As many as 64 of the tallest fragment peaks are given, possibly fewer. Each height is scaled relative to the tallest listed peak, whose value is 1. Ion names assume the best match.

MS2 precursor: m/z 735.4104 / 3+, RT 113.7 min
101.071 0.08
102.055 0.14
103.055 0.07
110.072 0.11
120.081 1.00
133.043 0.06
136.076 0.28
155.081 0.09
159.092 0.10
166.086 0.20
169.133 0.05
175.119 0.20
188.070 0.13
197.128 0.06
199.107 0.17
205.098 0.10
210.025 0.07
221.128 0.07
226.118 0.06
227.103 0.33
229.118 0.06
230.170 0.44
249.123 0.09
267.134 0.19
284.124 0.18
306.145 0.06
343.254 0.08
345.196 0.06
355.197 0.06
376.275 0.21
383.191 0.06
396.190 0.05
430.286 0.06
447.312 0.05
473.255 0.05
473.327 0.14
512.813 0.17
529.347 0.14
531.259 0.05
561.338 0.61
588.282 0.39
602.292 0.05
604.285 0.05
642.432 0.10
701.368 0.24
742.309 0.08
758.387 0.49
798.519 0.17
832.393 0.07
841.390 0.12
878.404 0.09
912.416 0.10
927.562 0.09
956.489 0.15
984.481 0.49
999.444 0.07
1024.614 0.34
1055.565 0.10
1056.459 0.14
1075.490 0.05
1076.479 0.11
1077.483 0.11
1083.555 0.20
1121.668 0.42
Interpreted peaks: 175.119 -> y1 +R, 529.347 -> y5, 642.432 -> y6 +L, 798.519 -> y8 +GV, 927.562 -> y9 +E, 1024.614 -> y10 +P, 512.813 -> y10 2+, 1121.668 -> y11 +P, 561.338 -> y11 2+, 345.196 -> b1 +(tmt)-D, 473.255 -> b2 +Q, 588.282 -> b3 +D, 701.368 -> b4 +L, 758.387 -> b5 +G, 984.481 -> b7 +PE, 1083.555 -> b8 +V, 956.489 -> a7, 284.124 -> internal GPE, 383.191 -> internal DLGP, 101.071 -> immonium Q, 102.055 -> immonium E, 230.170 -> tag ion
First choice: (tmt)-DQDLGPEVPPEGVLGALLR (almost certain, 99%)
Elemental formula: C95[13C]4H163N24[15N]O31
Theoretical neutral mass: 2203.2051 Da
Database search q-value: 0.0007
Precursor neutral mass: 2203.209 Da
Specificity: one end was not made by the enzyme
Residues the ladder does not order: P6-E7, G12-V13, G15-L18

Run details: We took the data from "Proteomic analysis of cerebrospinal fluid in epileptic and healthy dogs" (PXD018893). The sample comes from Canis lupus familiaris. Conditions of this sample: material: cerebrospinal fluid. The peptides result from digestion with trypsin. These spectra were measured on Q Exactive Plus.